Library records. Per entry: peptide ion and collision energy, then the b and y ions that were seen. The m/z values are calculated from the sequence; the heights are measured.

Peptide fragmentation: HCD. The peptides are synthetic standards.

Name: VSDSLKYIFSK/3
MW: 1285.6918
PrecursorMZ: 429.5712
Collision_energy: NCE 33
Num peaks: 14
147.113 45 y1
187.108 13 b2
234.145 74 y2
381.213 55 y3
393.231 12 y6^2
449.773 7 y7^2
493.289 42 y8^2
494.297 27 y4
550.803 20 y9^2
594.319 100 y10^2
657.361 53 y5
785.456 50 y6
898.540 13 y7
985.572 17 y8

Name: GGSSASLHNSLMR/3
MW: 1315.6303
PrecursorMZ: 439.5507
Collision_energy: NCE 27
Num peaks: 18
115.050 19 b2
175.119 24 y1
202.082 12 b3
306.159 9 y2
379.192 66 y6^2
419.243 9 y3
435.734 21 y7^2
479.250 72 y8^2
506.276 37 y4
514.769 100 y9^2
558.285 82 y10^2
601.801 33 y11^2
620.318 67 y5
697.326 4 b8
757.377 40 y6
870.461 10 y7
957.493 6 y8
1028.531 4 y9

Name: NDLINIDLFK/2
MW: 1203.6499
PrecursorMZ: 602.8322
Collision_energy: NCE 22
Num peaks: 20
147.113 5 y1
230.077 55 b2
294.181 7 y2
343.161 94 b3
407.265 5 y3
431.755 1 y7^2
456.245 24 b4
488.297 6 y8^2
522.292 15 y4
545.811 2 y9^2
570.288 4 b5
635.376 11 y5
683.372 4 b6
749.419 100 y6
798.399 2 b7
862.503 90 y7
911.483 1 b8
975.587 43 y8
1058.552 1 b9
1090.614 4 y9

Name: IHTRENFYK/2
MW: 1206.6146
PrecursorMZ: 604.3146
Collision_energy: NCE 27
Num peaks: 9
147.113 100 y1
251.150 42 b2
310.176 53 y2
449.730 48 b7^2
531.262 81 b8^2
547.773 69 y8^2
898.453 64 b7
957.479 87 y7
1061.516 79 b8

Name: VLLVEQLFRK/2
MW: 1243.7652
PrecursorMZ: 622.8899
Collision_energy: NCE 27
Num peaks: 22
147.113 7 y1
213.160 80 b2
303.214 10 y2
326.244 56 b3
410.737 5 y6^2
425.312 11 b4
450.282 17 y3
460.272 23 y7^2
516.814 100 y8^2
549.837 4 b9^2
554.355 4 b5
563.366 13 y4
573.356 42 y9^2
682.413 4 b6
691.425 31 y5
795.497 4 b7
820.468 77 y6
919.536 66 y7
942.566 1 b8
1032.620 70 y8
1098.667 7 b9
1145.704 4 y9

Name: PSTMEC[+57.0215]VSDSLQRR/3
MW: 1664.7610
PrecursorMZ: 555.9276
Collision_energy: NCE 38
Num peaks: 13
175.119 41 y1
185.092 22 b2
286.140 10 b3
330.201 45 y5^2
431.230 4 y7^2
480.765 7 y8^2
560.780 27 y9^2
625.301 35 y10^2
659.395 23 y5
690.822 34 y11^2
741.345 51 y12^2
784.861 100 y13^2
861.454 6 y7